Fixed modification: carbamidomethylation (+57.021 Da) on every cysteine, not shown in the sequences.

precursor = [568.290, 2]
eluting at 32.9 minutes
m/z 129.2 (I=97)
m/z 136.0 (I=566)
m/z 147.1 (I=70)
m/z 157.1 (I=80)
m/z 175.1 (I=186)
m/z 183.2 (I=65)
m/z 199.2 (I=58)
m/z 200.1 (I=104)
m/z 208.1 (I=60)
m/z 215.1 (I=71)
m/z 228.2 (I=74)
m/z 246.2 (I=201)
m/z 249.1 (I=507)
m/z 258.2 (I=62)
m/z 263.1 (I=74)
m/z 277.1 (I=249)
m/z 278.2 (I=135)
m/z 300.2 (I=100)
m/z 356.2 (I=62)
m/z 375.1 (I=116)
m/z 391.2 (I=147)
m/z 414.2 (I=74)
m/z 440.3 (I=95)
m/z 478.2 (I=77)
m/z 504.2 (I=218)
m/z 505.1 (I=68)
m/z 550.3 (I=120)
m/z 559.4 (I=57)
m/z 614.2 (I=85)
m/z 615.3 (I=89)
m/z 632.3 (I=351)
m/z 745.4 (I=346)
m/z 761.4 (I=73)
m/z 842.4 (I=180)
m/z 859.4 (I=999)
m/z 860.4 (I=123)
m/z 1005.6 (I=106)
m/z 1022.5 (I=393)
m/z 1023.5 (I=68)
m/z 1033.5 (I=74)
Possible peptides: {"IYNLQEEAR": 0.99}
Molecular formula: C49H78N14O17
Explained intensity: 77%
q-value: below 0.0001
Protein match: Caspase recruitment domain-containing protein 11 (CARD11, Q9BXL7)
Protein positions: 323-331
Taxon: Homo sapiens
Precursor neutral mass: 1134.565 Da
Assignments:
m/z 129.2 (I=97) (unknown)
m/z 136.0 (I=566) (imm Y)
m/z 147.1 (I=70) (unknown)
m/z 157.1 (I=80) (y1-H2O+)
m/z 175.1 (I=186) (y1+)
m/z 183.2 (I=65) (unknown)
m/z 199.2 (I=58) (unknown)
m/z 200.1 (I=104) (unknown)
m/z 208.1 (I=60) (unknown)
m/z 215.1 (I=71) (unknown)
m/z 228.2 (I=74) (y2-H2O+)
m/z 246.2 (I=201) (y2+)
m/z 249.1 (I=507) (a2+)
m/z 258.2 (I=62) (unknown)
m/z 263.1 (I=74) (unknown)
m/z 277.1 (I=249) (b2+)
m/z 278.2 (I=135) (unknown)
m/z 300.2 (I=100) (unknown)
m/z 356.2 (I=62) (unknown)
m/z 375.1 (I=116) (y3+)
m/z 391.2 (I=147) (b3+)
m/z 414.2 (I=74) (unknown)
m/z 440.3 (I=95) (unknown)
m/z 478.2 (I=77) (unknown)
m/z 504.2 (I=218) (y4+)
m/z 505.1 (I=68) (y4+ isotope)
m/z 550.3 (I=120) (unknown)
m/z 559.4 (I=57) (precursor-H2O++)
m/z 614.2 (I=85) (b5-H2O+ or y5-H2O+)
m/z 615.3 (I=89) (b5-NH3+ or y5-NH3+)
m/z 632.3 (I=351) (y5+)
m/z 745.4 (I=346) (y6+)
m/z 761.4 (I=73) (b6+)
m/z 842.4 (I=180) (y7-NH3+)
m/z 859.4 (I=999) (y7+)
m/z 860.4 (I=123) (y7+ isotope)
m/z 1005.6 (I=106) (unknown)
m/z 1022.5 (I=393) (y8+)
m/z 1023.5 (I=68) (y8+ isotope)
m/z 1033.5 (I=74) (unknown)

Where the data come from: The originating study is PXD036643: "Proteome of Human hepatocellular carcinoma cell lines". This one is from Homo sapiens. Proteins were subjected to digestion with trypsin. Instrument = Q Exactive HF; fragmentation = HCD. Fragment masses are of low resolution, good to about 0.5 m/z.